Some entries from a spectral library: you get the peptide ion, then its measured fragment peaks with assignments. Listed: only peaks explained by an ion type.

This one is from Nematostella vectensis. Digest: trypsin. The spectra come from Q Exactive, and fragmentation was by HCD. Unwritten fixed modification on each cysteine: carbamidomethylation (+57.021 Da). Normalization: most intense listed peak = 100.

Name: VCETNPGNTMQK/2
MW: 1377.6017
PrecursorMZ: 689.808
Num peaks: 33
102.055 7 Imm-E
129.103 11 y1-18
130.086 6 y1-17
133.043 7 Imm-C(cam)
147.112 11 y1
232.112 17 a2
257.161 2 y2-18
258.145 7 y2-17
260.106 48 b2
262.085 3 CE-28 internal
269.124 3 NPG internal
275.172 7 y2
290.080 20 CE internal
373.117 8 CET-18 internal
388.192 3 y7^2
389.149 17 b3
391.128 11 CET internal
406.212 8 y3
501.215 3 PGNTM internal
507.260 7 y4
586.230 3 b5-18
621.300 6 y5
631.266 7 y11-18^2
678.325 13 y6
757.359 2 y7-18
758.348 5 y7-17
775.375 100 y7
871.405 3 y8-18
889.422 16 y8
990.465 22 y9
1101.503 3 y10-18
1102.486 2 y10-17
1119.513 24 y10
ID confidence: 99%

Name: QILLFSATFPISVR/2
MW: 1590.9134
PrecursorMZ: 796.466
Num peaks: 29
120.081 15 Imm-F
173.128 6 IS-28 internal
175.119 15 y1
199.181 5 IL-28 internal
201.123 6 IS internal
214.155 73 a2
224.140 20 b2-18
227.175 19 IL internal
242.150 53 b2
337.223 34 b3-18
338.206 24 b3-17
346.176 47 TFP internal
355.234 57 b3
361.220 5 y3
450.306 12 b4-18
451.291 18 b4-17
468.318 6 b4
554.328 6 y5-17
571.358 43 y5
718.423 24 y6
787.463 22 prec-18^2
787.960 23 prec-18^2 isotope
819.466 37 y7
890.511 28 y8
977.541 100 y9
1106.601 5 y10-18
1124.609 99 y10
1237.693 37 y11
1350.780 39 y12
ID confidence: 99%

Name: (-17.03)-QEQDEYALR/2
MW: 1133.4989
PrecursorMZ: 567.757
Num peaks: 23
84.045 41 a1
86.097 100 Imm-L/I
88.040 9 Imm-D
101.071 54 Imm-Q
102.055 14 Imm-E
136.076 81 Imm-Y
175.119 43 y1
185.128 6 AL internal
213.086 9 a2
241.082 18 b2
244.093 15 QD internal
245.077 13 DE internal
258.109 7 EQ internal
288.202 22 y2
359.240 37 y3
369.140 22 b3
438.714 14 y7-18^2
439.210 9 y7-17^2
484.167 14 b4
522.305 33 y4
634.313 23 y5-17
651.347 17 y5
766.372 20 y6
ID confidence: 99%

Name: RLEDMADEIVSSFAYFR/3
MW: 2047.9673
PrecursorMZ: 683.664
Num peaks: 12
175.119 10 y1
245.077 9 ED internal
485.251 6 y3
556.286 25 y4
703.358 28 y5
716.337 24 b6
790.387 29 y6
831.362 33 b7
877.421 89 y7
960.409 100 b8
976.494 35 y8
1073.495 45 b9
ID confidence: 99%

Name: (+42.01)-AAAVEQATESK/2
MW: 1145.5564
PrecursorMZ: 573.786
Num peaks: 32
84.045 12 Imm-E-18
84.081 13 Imm-K-17
101.072 15 Imm-Q
102.055 8 Imm-E
114.055 8 b1
115.087 6 AA-28 internal
129.102 17 y1-18
130.086 6 y1-17
143.081 6 AA internal
143.118 16 AV-28 internal
147.113 9 y1
157.097 3 a2
171.113 10 AV internal
185.092 100 b2
201.123 7 VE-28 internal
228.134 21 a3
229.118 7 VE internal
234.144 29 y2
256.129 97 b3
345.177 8 y3-18
355.198 21 b4
363.187 7 y3
446.229 3 y8^2
464.234 19 y4
535.270 16 y5
645.322 3 y6-18
646.304 8 y6-17
663.333 15 y6
774.359 10 y7-18
792.373 45 y7
891.437 27 y8
962.482 8 y9
ID confidence: 99%

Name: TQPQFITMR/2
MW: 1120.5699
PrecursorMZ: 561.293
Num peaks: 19
84.045 29 Imm-Q-17
86.097 67 Imm-L/I
101.071 16 Imm-Q
104.053 6 Imm-M
120.081 17 Imm-F
175.119 25 y1
202.119 7 a2
212.103 12 b2-18
213.087 6 b2-17
226.118 31 QP internal
230.113 58 b2
373.186 8 PQF internal
407.210 5 y3
438.226 7 y7-17^2
446.739 53 y7^2
520.292 11 y4
667.360 31 y5
795.417 11 y6
892.470 100 y7
ID confidence: 99%